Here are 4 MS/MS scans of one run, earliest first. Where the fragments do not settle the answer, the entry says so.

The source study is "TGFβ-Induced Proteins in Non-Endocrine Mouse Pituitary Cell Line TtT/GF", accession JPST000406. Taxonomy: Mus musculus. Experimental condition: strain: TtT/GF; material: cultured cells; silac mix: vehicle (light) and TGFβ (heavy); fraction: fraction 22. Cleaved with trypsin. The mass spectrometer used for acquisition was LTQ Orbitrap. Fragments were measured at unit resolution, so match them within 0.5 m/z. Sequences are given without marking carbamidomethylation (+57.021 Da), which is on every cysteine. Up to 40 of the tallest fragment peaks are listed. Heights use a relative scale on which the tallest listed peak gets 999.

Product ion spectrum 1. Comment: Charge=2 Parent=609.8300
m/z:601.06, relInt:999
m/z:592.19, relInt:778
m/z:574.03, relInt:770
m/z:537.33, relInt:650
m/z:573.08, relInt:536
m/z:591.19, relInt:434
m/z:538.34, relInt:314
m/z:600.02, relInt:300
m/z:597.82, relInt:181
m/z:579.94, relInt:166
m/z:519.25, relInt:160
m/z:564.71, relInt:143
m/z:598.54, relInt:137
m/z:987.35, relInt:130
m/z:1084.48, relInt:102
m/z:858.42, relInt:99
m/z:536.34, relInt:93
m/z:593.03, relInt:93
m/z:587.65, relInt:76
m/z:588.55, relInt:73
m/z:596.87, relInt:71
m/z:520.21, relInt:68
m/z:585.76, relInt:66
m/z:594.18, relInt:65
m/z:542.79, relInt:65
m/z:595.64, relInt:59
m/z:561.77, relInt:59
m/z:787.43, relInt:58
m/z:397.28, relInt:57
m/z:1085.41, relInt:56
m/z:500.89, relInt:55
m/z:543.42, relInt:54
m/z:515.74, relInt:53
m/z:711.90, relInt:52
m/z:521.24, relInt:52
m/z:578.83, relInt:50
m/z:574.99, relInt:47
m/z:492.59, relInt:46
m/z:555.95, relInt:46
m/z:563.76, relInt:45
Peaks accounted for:
787.43 → y7+
858.42 → y8+
987.35 → y9+
1084.48 → y10+
542.79 → y10++
519.25 → b5+
601.06 → precursor-H2O++
520.21 → b5+ isotope
1085.41 → y10+ isotope
Candidate sequences:
1. K(+6)PEASSFSTPR(+6) - 80%

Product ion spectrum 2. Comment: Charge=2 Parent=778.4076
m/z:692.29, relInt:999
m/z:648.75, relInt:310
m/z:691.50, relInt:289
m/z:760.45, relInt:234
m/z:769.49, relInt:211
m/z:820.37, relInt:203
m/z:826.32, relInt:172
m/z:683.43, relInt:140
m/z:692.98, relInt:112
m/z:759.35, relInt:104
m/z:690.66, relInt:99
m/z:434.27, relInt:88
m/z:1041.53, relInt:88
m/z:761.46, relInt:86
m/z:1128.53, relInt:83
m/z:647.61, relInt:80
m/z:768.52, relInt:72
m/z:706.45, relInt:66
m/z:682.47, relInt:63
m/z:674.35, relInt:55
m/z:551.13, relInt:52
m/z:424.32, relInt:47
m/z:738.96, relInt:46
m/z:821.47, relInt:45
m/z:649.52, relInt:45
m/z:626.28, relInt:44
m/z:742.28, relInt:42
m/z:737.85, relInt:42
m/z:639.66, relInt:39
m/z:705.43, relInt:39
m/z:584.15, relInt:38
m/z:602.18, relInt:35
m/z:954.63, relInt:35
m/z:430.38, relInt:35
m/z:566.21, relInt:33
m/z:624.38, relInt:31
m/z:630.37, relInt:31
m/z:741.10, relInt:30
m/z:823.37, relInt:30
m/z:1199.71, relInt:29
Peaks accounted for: none made
Candidate sequences: none found

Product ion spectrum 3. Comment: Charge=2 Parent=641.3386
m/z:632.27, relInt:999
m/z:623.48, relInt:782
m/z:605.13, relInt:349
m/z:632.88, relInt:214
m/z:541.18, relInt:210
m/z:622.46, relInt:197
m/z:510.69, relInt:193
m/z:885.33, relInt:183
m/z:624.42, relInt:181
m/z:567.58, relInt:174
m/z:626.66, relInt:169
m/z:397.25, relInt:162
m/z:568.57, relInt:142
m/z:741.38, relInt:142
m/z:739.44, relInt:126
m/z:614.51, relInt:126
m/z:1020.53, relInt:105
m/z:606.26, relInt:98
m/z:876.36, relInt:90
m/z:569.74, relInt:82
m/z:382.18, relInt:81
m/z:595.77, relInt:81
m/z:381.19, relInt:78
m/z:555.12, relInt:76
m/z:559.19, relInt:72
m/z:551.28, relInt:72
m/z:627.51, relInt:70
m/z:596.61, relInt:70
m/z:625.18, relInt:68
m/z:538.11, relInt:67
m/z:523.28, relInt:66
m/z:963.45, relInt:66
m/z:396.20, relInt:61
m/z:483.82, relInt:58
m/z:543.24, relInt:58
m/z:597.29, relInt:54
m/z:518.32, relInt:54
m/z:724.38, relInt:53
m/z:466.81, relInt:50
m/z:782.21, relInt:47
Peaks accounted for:
397.25 → y3+
541.18 → y5+
739.44 → y7+
876.36 → y8+
963.45 → y9+
1020.53 → y10+
510.69 → y10++
543.24 → b5+
741.38 → b7+
885.33 → b9+
523.28 → y5-H2O+
724.38 → b7-NH3+
632.27 → precursor-H2O++
Candidate sequences:
1. FNGSHVVGSPFK(+6) - 99%

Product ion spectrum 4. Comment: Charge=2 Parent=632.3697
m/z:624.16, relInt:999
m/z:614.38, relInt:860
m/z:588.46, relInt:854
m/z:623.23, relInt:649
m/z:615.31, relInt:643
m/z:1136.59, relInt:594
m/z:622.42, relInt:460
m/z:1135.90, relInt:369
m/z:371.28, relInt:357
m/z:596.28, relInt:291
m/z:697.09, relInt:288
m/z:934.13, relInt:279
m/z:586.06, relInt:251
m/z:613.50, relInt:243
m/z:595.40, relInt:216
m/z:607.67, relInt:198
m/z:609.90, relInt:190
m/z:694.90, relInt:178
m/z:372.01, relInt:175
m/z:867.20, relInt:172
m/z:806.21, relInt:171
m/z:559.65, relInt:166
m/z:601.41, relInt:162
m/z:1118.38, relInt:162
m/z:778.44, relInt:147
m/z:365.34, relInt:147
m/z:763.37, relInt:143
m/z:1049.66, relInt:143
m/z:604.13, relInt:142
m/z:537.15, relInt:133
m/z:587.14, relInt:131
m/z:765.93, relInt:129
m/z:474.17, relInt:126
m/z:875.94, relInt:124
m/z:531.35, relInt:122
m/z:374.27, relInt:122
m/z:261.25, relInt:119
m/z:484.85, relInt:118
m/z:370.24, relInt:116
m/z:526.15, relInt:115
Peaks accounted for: none made
Candidate sequences: unidentified